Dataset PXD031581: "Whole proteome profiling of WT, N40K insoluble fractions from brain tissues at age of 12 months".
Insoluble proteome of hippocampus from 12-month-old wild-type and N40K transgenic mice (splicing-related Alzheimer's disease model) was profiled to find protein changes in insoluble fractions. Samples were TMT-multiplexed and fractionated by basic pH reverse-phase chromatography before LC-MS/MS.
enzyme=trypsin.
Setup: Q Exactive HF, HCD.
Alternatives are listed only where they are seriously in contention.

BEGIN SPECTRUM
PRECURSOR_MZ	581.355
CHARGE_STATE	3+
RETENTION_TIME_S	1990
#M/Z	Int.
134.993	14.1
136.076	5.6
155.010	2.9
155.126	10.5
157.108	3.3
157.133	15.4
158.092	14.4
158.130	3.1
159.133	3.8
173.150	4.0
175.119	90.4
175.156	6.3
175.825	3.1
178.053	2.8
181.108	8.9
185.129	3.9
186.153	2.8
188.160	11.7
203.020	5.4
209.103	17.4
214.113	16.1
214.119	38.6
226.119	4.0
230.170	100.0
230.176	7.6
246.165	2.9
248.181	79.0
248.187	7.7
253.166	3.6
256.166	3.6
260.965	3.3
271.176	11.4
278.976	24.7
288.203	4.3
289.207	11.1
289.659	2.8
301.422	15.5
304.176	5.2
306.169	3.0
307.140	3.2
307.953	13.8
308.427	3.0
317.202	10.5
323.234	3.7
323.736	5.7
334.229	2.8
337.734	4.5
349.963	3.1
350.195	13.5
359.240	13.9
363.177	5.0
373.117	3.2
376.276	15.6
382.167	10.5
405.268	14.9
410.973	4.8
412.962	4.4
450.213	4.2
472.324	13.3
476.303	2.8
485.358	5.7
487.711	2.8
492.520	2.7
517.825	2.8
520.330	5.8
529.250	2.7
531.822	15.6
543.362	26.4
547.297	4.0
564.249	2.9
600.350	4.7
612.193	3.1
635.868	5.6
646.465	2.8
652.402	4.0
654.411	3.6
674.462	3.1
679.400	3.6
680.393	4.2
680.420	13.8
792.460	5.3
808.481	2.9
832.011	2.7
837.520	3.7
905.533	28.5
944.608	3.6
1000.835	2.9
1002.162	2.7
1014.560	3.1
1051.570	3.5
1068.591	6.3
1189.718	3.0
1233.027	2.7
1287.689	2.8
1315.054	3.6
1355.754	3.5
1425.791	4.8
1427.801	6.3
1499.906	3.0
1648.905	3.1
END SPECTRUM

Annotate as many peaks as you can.
175.119 (y1+ +R), 288.203 (y2+ +L), 359.240 (y3+ +A), 472.324 (y4+ +L), 543.362 (y5+ +A), 680.420 (y6+ +H), 808.481 (y7+ +Q), 905.533 (y8+ +P), 1068.591 (y9+ +Y), 317.202 (b1+ +(tmt)-S), 674.462 (b2+ +K(tmt)), 337.734 (b2++), 837.520 (b3+ +Y), 531.822 (b5++ +PQ), 600.350 (b6++ +H), 635.868 (b7++ +A), 157.108 (y1-H2O+), 158.092 (y1-NH3+), 271.176 (y2-NH3+), 1051.570 (y9-NH3+), 289.207 (a1+), 646.465 (a2+), 256.166 (int ALA), 363.177 (int PQH), 547.297 (int PQHAL), 136.076 (Imm-Y), 230.170 (cleaved tag)

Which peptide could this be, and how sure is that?
#1 (tmt)-SK(tmt)YPQHALALR | 0.99

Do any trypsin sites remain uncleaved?
1 found, after K2.